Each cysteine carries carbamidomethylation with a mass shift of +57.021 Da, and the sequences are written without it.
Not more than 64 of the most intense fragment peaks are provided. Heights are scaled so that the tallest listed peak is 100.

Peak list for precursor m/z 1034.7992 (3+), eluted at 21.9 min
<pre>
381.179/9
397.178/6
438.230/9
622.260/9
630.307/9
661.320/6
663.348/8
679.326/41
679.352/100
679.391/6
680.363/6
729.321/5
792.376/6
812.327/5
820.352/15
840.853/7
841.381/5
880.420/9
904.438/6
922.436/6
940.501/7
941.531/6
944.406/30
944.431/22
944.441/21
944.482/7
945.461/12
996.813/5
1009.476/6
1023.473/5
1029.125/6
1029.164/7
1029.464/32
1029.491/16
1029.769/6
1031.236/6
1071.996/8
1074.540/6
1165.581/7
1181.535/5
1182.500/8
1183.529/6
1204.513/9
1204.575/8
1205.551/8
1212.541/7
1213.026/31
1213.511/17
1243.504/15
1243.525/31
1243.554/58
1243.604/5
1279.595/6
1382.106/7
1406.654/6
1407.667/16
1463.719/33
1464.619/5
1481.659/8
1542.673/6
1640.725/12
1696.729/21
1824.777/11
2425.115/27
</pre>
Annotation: no ion series assigned
Candidates: no reliable match
Precursor neutral mass: 3101.376 Da

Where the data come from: The specimen is from Mus musculus. The sample: strain: C57BL/6J; material: periodontal ligament, distal side (tension); treatment: none (contralateral control molar); time: 14 days. Proteolysis was carried out with trypsin. The spectra were recorded on TripleTOF 5600.